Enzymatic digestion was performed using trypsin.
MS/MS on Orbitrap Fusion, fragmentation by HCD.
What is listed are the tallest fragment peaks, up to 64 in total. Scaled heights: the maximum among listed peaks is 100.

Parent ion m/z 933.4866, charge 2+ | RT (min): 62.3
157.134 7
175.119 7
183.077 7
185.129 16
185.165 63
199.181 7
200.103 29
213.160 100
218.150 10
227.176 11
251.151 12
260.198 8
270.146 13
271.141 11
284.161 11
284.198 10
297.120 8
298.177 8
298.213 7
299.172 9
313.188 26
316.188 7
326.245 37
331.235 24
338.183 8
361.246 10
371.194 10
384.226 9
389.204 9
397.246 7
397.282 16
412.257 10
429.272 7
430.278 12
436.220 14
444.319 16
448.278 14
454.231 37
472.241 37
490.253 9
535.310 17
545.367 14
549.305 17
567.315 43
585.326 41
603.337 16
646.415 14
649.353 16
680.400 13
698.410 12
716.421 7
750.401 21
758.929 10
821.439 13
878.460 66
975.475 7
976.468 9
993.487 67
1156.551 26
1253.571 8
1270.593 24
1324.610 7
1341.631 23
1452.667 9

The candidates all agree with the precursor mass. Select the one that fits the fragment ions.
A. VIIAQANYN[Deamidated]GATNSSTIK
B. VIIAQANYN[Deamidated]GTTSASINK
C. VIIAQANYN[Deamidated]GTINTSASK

A: VIIAQANYN[Deamidated]GATNSSTIK. Matched b and y ions by option: 15 for A, 9 for B and 9 for C.

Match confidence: near certain
Annotation:
m/z 157.134: internal-IA-CO
m/z 185.129: internal-IA
m/z 185.165: a2
m/z 199.181: internal-II-CO
m/z 200.103: internal-AQ
m/z 213.160: b2
m/z 227.176: internal-II
m/z 260.198: y2
m/z 271.141: internal-AQA
m/z 298.213: internal-IIA
m/z 313.188: internal-IAQ
m/z 326.245: b3
m/z 361.246: y3
m/z 384.226: internal-IAQA
m/z 389.204: internal-SSTI
m/z 397.282: b4
m/z 448.278: y4
m/z 535.310: y5
m/z 649.353: y6
m/z 750.401: y7
m/z 821.439: y8
m/z 878.460: y9
m/z 975.475: y10-H2O
m/z 976.468: y10-NH3
m/z 993.487: y10
m/z 1156.551: y11
m/z 1253.571: y12-NH3
m/z 1270.593: y12
m/z 1324.610: y13-NH3
m/z 1341.631: y13
m/z 1452.667: y14-NH3